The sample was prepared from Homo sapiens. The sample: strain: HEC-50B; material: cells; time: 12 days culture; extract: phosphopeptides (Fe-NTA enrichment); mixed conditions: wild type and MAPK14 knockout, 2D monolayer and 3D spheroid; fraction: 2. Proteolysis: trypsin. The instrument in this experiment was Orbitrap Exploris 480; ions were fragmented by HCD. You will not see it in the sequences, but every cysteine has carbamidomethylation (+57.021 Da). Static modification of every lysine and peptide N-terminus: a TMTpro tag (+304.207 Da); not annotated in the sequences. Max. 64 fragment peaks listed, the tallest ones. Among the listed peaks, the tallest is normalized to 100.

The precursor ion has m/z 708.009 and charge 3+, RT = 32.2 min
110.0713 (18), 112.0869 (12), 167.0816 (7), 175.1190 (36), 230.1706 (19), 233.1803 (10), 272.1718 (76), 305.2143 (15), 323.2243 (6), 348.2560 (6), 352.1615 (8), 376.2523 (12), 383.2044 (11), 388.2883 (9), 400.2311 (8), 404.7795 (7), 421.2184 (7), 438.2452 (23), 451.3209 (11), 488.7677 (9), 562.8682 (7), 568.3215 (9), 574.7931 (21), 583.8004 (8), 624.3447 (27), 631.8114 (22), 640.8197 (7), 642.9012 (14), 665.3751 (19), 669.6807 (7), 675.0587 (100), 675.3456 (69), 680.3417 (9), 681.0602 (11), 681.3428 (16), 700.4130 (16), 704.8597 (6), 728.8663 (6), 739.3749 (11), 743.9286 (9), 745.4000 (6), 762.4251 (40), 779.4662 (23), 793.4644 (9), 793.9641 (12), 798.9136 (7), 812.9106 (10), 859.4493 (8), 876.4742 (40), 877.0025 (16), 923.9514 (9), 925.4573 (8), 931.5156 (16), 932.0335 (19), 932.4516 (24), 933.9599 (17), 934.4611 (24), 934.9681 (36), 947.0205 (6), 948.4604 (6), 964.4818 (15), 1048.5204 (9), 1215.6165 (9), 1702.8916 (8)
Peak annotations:
* 112.0869 = R-NH3 immonium
* 175.1190 = y1
* 305.2143 = cleaved tag
* 383.2044 = y3-NH3
* 400.2311 = y3
* 488.7677 = b6-H3PO4++
* 568.3215 = y5
* 574.7931 = b8-H3PO4++
* 631.8114 = b9-H3PO4++
* 665.3751 = y6
* 680.3417 = b10-H3PO4++
* 704.8597 = y13++
* 728.8663 = b11-H3PO4++
* 739.3749 = y14-H3PO4++
* 745.4000 = y7-NH3
* 762.4251 = y7
* 812.9106 = b13-H3PO4++
* 859.4493 = y8-NH3
* 876.4742 = y8
* 1048.5204 = y10
Ranking:
* NQS(+79.97)FGRGDNPPPAPQR (firm, 98%)
Elemental formula: C81[13C]7H138N27[15N]2O30P
Calculated monoisotopic mass: 2121.0078 Da
Explained intensity: 28%
Bonds covered: 8 of 15
Organism: Homo sapiens
Observed mass: 2121.005 Da
Order taken from the database: N1-S3, F4-R6, G7-D8, P12-A13, P14-Q15